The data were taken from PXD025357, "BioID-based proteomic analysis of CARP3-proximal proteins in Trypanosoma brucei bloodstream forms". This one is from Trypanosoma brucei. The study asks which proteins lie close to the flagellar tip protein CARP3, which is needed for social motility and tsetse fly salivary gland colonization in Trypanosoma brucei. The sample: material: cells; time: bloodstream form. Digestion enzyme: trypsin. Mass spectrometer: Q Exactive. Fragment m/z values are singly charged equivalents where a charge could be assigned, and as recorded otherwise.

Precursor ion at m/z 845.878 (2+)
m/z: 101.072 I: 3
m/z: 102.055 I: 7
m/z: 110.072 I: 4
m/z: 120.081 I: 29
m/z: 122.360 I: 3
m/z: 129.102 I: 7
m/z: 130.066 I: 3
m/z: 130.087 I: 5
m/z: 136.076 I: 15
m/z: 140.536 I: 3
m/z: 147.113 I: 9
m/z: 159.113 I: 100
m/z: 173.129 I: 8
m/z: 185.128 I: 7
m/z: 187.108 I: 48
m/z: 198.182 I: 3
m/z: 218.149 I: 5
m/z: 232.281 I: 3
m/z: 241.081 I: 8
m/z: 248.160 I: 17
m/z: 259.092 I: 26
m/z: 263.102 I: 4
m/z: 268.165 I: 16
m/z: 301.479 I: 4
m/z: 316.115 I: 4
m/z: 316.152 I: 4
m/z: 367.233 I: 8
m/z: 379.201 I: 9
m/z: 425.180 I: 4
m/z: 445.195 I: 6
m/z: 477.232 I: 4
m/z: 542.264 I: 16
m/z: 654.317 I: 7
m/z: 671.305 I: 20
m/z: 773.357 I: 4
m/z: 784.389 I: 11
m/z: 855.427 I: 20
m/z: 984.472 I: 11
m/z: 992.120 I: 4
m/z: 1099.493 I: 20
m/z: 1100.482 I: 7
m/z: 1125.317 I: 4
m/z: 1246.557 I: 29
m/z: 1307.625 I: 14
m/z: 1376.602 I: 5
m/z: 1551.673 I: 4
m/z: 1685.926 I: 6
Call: SVEEFDEAIEYMTK
Match confidence: 0.99
Matched intensity: 78%
Bonds covered: 12 of 13
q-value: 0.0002
Organism: Trypanosoma brucei
Measured neutral mass: 1689.741 Da
Fragment ions:
102.055  imm E
120.081  imm F
129.102  y1-H2O
130.087  y1-NH3
136.076  imm Y
147.113  y1
159.113  a2
185.128  int AI
187.108  b2
241.081  int EE-H2O
248.160  y2
259.092  int EE
263.102  int FD
316.115  int DEA
316.152  b3
379.201  y3
445.195  b4
477.232  int AIEY
542.264  y4
671.305  y5
784.389  y6
855.427  y7
984.472  y8
1099.493  y9
1246.557  y10